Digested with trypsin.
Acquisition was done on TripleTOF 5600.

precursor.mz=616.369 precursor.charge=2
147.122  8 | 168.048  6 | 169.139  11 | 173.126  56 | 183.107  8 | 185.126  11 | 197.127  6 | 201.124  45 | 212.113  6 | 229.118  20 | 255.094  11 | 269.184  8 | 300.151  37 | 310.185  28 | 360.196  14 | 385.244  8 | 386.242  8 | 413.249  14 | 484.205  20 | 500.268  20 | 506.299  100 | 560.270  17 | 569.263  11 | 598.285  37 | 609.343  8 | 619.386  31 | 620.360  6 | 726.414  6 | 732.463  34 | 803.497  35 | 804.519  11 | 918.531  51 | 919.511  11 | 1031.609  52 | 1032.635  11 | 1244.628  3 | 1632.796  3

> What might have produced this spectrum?
SLLDAILPVYK (0.99)

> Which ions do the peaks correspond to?
y4	506.299
y5	619.386
y6	732.463
y7	803.497
y8	918.531
y9	1031.609
b2	201.124
b5	500.268
a2	173.126
int(PV)	197.127
int(LD)	229.118

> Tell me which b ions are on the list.
b2 and b5.

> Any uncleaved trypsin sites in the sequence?
None present.